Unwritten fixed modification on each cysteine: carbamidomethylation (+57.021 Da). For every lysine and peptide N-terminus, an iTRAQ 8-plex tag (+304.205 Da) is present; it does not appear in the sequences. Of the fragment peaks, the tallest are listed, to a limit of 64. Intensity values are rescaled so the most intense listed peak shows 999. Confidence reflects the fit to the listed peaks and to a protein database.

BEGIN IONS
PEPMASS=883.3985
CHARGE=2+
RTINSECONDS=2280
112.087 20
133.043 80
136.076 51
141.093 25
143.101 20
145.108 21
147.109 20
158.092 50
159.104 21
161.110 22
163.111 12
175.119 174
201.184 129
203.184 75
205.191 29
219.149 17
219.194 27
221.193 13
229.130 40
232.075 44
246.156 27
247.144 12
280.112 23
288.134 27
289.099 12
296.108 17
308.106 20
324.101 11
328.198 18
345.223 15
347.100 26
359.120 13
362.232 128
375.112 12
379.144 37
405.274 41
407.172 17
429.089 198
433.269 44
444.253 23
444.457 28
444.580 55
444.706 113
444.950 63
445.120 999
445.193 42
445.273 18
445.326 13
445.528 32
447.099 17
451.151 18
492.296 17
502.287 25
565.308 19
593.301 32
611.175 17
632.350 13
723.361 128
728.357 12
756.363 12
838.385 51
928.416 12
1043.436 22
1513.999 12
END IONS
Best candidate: GACYGDDACFVAR
Reliability: 0.99
Other contenders: none
Modifications: only the fixed ones
Chemical formula: C67[13C]7H112N21[15N]O24S2
Theoretical neutral mass: 1764.7866 Da
Error: -2.4 ppm
Share of listed intensity explained: 32%
Bonds covered: 10 of 12
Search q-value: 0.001
Source protein: Protein phosphatase (Pptc7, A6J1A7)
Residues: 58-70
Neutral mass: 1764.782 Da
Residues the ladder does not order: G5-D6, A8-C9
Labelled peaks:
ion	m/z
immonium R-17	112.087
immonium C(cam)	133.043
immonium Y	136.076
y1-17	158.092
y1	175.119
y2-17	229.130
y2	246.156
y3-17	328.198
y3	345.223
int. DAC	347.100
int. GDDA	359.120
b1	362.232
int. ACF	379.144
a2	405.274
int. CFV	407.172
b2	433.269
int. YGDD	451.151
y4	492.296
a3	565.308
b3	593.301
y6	723.361
b4	756.363
y7	838.385
b6	928.416
b7	1043.436

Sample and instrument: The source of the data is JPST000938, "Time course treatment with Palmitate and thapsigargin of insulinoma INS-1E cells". The sample was obtained from Rattus rattus. Experimental condition: material: INS-1E insulinoma cells; strain: INS-1E. For digestion, trypsin was used. MS/MS on LTQ Orbitrap Velos, fragmentation by HCD.